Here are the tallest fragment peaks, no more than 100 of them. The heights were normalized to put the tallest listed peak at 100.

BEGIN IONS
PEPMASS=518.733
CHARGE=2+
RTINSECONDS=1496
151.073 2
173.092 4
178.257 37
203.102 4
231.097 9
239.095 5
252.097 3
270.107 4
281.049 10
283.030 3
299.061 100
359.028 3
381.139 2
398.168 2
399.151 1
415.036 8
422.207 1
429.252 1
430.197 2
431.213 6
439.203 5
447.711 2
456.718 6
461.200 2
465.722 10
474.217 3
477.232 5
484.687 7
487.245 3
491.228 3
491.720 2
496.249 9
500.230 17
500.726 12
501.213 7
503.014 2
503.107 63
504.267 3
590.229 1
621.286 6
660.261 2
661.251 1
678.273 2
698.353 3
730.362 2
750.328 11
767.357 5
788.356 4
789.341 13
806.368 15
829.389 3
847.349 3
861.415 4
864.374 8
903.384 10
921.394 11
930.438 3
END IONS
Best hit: TEKDFENGP [0.99]
Modified residues: none
Calculated monoisotopic mass: 1035.4509 Da
Matched intensity: 25%
Backbone bonds with an ion: 7 of 8
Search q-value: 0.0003
Source protein: Ribonuclease kappa (RNASEK, Q6P5S7)
Residues: 86-94
Taxon: Homo sapiens
Precursor neutral mass: 1035.451 Da
Fragment annotation: y2 = 173.092, a2 = 203.102, b2 = 231.097, y3-NH3 = 270.107, y4-H2O = 398.168, y4-NH3 = 399.151, b8(2+) = 461.200, b4 = 474.217, b5 = 621.286, y6-H2O = 660.261, y6-NH3 = 661.251, y6 = 678.273, b6 = 750.328, y7-H2O = 788.356, y7-NH3 = 789.341, y7 = 806.368, b7-NH3 = 847.349, b7 = 864.374, b8-H2O = 903.384, b8 = 921.394

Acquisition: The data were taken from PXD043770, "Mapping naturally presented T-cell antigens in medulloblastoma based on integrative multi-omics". The sample was prepared from Homo sapiens. Experimental condition: material: brain tumor tissue; clinical group: medulloblastoma; extract: HLA class I immunoprecipitation (W6/32). No enzymatic digestion preceded the measurement of these peptides. Acquisition details: instrument Orbitrap Fusion Lumos, fragmentation CID.